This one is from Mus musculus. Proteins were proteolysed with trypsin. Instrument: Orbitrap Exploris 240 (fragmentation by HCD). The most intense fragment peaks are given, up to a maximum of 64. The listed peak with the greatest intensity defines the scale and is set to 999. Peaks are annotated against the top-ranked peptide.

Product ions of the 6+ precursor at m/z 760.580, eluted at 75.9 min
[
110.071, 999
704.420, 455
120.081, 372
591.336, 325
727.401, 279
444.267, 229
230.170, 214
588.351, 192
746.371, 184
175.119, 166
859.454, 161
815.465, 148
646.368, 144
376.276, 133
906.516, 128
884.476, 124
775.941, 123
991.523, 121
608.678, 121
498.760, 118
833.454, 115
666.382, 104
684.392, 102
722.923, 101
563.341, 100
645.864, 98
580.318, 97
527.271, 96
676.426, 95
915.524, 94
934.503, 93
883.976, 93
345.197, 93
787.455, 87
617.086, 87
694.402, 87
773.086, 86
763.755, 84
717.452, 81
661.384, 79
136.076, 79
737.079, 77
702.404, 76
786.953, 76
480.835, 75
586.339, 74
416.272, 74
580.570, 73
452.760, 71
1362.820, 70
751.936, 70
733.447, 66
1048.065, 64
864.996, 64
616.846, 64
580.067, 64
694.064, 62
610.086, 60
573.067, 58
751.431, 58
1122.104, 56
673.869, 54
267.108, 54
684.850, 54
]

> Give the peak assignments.
175.119  y1 +R
588.351  y8 2+
645.864  y9 2+ +D
702.404  y10 2+ +L
775.941  y11 2+ +F
833.454  y12 2+ +D
883.976  y13 2+ +T
934.503  y14 2+ +T
991.523  y15 2+ +N
1048.065  y16 2+ +L
345.197  b1 +[TMT6plex]-D
586.339  b4 +LAG
746.371  b5 +C[Carbamidomethyl]
859.454  b6 +I
498.760  b7 2+ +H
527.271  b8 2+ +G
608.678  b13 3+
646.368  b14 3+ +L
684.392  b15 3+ +N
727.401  b16 3+ +E
773.086  b17 3+ +H
267.108  int. EH
110.071  imm(H)
120.081  imm(F)
230.170  tag ion
884.476  y13 2+ M+1

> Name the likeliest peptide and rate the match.
1) [TMT6plex]-DLAGC[Carbamidomethyl]IHGLSNVK[TMT6plex]LNEHFLNTTDFLDTIK[TMT6plex]SNLDR, 99%